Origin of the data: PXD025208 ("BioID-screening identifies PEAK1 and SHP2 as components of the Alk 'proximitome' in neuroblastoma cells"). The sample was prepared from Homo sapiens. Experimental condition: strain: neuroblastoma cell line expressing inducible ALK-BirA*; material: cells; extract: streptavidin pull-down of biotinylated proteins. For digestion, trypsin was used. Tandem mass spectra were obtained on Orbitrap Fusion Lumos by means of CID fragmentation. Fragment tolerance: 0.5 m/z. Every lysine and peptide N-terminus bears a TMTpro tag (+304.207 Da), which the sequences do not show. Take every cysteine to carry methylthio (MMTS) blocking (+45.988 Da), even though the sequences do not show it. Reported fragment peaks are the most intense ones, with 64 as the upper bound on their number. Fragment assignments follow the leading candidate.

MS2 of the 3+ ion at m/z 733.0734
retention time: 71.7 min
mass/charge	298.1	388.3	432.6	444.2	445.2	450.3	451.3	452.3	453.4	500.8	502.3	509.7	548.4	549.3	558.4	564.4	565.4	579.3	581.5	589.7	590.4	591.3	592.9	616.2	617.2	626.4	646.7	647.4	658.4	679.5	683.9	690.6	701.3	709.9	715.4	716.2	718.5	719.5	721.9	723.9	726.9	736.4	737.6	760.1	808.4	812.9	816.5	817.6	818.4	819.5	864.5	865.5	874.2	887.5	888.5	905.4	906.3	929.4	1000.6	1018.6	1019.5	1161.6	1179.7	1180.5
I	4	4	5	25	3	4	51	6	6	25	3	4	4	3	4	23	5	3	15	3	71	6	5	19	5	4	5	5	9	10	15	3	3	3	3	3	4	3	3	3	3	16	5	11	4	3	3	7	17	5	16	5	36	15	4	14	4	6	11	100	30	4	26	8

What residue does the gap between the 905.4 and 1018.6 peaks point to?
Difference 113.2, in line with leucine or isoleucine (L/I) (residue mass 113.1).

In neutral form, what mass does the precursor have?
Using (m/z − 1.00728) × 3, the mass is 2196.198 Da.

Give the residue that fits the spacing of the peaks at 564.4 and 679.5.
A gap of 115.1 fits aspartate (D), residue mass 115.0.

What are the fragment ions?
451.3 = y1 | 564.4 = y2 | 679.5 = y3 | 736.4 = y4 | 864.5 = y5 | 1179.7 = y8 | 590.4 = y8²⁺ | 690.6 = y10²⁺ | 818.4 = b5 | 905.4 = b6 | 1018.6 = b7 | 558.4 = b8²⁺ | 760.1 = b12²⁺ | 817.6 = b13²⁺ | 874.2 = b14²⁺ | 718.5 = y4-H2O | 1161.6 = y8-H2O | 581.5 = y8-H2O²⁺ | 887.5 = b6-H2O | 1000.6 = b7-H2O | 500.8 = b7-H2O²⁺ | 658.4 = b10-H2O²⁺ | 808.4 = b13-H2O²⁺ | 452.3 = y1 iso1 | 565.4 = y2 iso1 | 737.6 = y4 iso1 | 819.5 = b5 iso1 | 865.5 = y5 iso1 | 888.5 = b6-H2O iso1 | 906.3 = b6 iso1 | 1019.5 = b7 iso1 | 1180.5 = y8 iso1

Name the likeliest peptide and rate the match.
VEADVSLPSMQGDLK
Est. probability: 99%

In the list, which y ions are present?
y1, y2, y3, y4, y5, y8 and y10.

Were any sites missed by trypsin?
No.